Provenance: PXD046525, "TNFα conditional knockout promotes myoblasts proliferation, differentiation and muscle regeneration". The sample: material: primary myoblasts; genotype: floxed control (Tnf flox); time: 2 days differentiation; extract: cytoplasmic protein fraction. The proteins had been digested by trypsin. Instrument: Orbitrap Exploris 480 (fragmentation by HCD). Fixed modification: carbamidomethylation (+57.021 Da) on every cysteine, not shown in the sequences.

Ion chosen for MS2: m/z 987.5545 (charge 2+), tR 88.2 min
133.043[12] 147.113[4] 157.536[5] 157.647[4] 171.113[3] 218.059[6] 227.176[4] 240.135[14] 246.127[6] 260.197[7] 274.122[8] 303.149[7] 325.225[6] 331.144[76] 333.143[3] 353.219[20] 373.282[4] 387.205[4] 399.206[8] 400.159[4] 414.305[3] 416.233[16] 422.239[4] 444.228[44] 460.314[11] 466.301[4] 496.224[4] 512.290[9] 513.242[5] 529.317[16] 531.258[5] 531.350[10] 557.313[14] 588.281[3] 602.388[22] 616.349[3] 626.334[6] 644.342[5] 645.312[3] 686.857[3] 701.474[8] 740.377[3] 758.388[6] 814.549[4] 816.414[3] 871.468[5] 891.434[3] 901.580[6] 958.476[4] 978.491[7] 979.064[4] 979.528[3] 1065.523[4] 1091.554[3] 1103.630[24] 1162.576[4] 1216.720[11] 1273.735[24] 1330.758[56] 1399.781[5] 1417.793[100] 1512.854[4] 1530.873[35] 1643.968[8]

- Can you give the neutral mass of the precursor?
  1973.094 Da. Working: subtract the proton mass 1.00728 from the m/z, then multiply by 2.

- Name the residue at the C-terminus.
  K = lysine.

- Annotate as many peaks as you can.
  [(147.113, "y1 +K"), (260.197, "y2 +L"), (373.282, "y3 +L"), (460.314, "y4 +S"), (531.350, "y5 +A"), (602.388, "y6 +A"), (814.549, "y8 +LV"), (901.580, "y9 +S"), (1103.630, "y11 +DS"), (1216.720, "y12 +L"), (1273.735, "y13 +G"), (1330.758, "y14 +G"), (1417.793, "y15 +S"), (1530.873, "y16 +L"), (1643.968, "y17 +L"), (171.113, "b2 +IG"), (331.144, "b3 +C"), (444.228, "b4 +L"), (557.313, "b5 +L"), (644.342, "b6 +S"), (758.388, "b8 +GG"), (871.468, "b9 +L"), (1399.781, "y15-H2O"), (1512.854, "y16-H2O"), (626.334, "b6-H2O"), (740.377, "b8-H2O"), (303.149, "a3"), (416.233, "a4"), (529.317, "a5"), (616.349, "a6"), (218.059, "internal-GC"), (227.176, "internal-LL"), (246.127, "internal-CL-CO"), (274.122, "internal-CL"), (387.205, "internal-CLL"), (133.043, "imm. C(cam)")]

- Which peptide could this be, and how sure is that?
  {"IGCLLSGGLDSSLVAASLLK": 0.99}

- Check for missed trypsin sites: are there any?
  None were missed.